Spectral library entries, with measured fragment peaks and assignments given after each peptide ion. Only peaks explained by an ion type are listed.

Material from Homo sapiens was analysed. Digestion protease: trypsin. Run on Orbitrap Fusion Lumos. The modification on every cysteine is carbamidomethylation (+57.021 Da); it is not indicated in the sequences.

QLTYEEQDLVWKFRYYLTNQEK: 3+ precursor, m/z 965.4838
120.081[21] <immonium F>
129.102[43] <y1-H2O>
136.076[100] <immonium Y>
147.113[31] <y1>
159.092[15] <immonium W>
214.155[97] <a2>
224.139[29] <b2-H2O>
225.124[18] <b2-NH3>
242.150[45] <b2>
258.145[28] <y2-H2O>
293.114[23] <int. YE>
325.188[28] <b3-H2O>
326.172[46] <b3-NH3>
343.198[18] <b3>
518.257[21] <y4>
619.306[22] <y5>
732.390[29] <y6>
745.394[17] <y11++>
838.436[24] <y12++>
838.937[37] <y12++ M+1>
885.104[16] <y20+++>
944.510[31] <y14++>
959.481[77] <p-H2O+++>
1002.025[35] <y15++>
1066.054[34] <y16++>
1130.576[40] <y17++>
1186.592[31] <y18-NH3++>
1195.100[33] <y18++>
1195.601[60] <y18++ M+1>
1268.121[21] <y19-NH3++>
1276.632[37] <y19++>
1277.131[64] <y19++ M+1>
1301.641[22] <b20-NH3++>
1327.153[98] <y20++>
1383.691[15] <y21++>
1675.872[19] <y12>
Estimated probability: 99%

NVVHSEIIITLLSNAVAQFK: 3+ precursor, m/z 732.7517
120.081[10] <immonium F>
147.113[14] <y1>
186.124[16] <a2>
294.181[36] <y2>
422.241[22] <y3>
493.278[50] <y4>
544.809[32] <b10-H2O++>
592.348[21] <y5>
777.427[29] <y7>
779.405[80] <b7>
864.459[100] <y8>
892.489[94] <b8>
977.541[46] <y9>
1005.574[32] <b9>
1088.612[64] <b10-H2O>
1106.622[18] <b10>
1201.701[19] <b11-H2O>
Estimated probability: 99%

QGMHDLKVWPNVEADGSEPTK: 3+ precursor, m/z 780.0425
129.102[24] <y1-H2O>
130.086[10] <y1-NH3>
147.113[22] <y1>
159.092[41] <immonium W>
168.077[11] <b2-H2O>
184.108[10] <int. PN-CO>
212.103[47] <int. PN>
248.161[17] <y2>
311.172[25] <int. PNV>
327.203[14] <y3-H2O>
345.214[100] <y3>
436.179[10] <b4-H2O>
437.161[13] <b4-NH3>
440.214[19] <int. PNVE>
539.269[13] <b9-H2O++>
551.204[20] <b5-H2O>
552.188[31] <b5-NH3>
618.310[48] <y6>
622.295[51] <y12++>
626.279[11] <int. PNVEAD>
664.288[13] <b6-H2O>
665.272[16] <b6-NH3>
682.299[14] <b6>
694.845[9] <b12-NH3++>
695.349[11] <b12-NH3++ M+1>
715.334[22] <y13++>
733.337[33] <y7>
759.367[13] <b13-NH3++>
774.039[22] <p-H2O+++>
774.372[59] <p-NH3+++>
792.382[10] <b7-H2O>
793.370[23] <b7-NH3>
804.374[58] <y8>
891.451[12] <b8-H2O>
892.438[27] <b8-NH3>
915.410[18] <y9-H2O>
933.417[94] <y9>
1032.486[39] <y10>
1077.531[18] <b9-H2O>
1078.522[34] <b9-NH3>
1095.541[11] <b9>
1146.530[33] <y11>
1243.582[80] <y12>
1429.664[17] <y13>
Estimated probability: 99%

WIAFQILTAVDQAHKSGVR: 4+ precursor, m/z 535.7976
120.081[15] <immonium F>
159.092[12] <immonium W>
173.092[8] <int. TA>
175.119[18] <y1>
191.118[7] <int. AF-CO>
219.113[6] <int. AF>
272.176[19] <a2>
276.134[8] <int. FQ>
300.171[14] <b2>
347.172[10] <int. AFQ>
371.209[7] <b3>
418.242[18] <y4>
441.750[8] <y8++>
460.256[8] <int. IAFQ>
499.263[17] <y9++>
546.337[13] <y5>
548.797[28] <y10++>
584.316[37] <y11++>
625.835[7] <y12-H2O++>
629.309[7] <b5-NH3>
634.840[100] <y12++>
646.336[20] <b5>
682.376[7] <y13-H2O++>
683.396[12] <y6>
691.382[19] <y13++>
691.883[27] <y13++ M+1>
738.920[7] <y14-H2O++>
747.924[7] <y14++>
754.436[11] <y7>
759.420[13] <b6>
997.519[16] <y9>
1096.586[7] <y10>
Estimated probability: 99%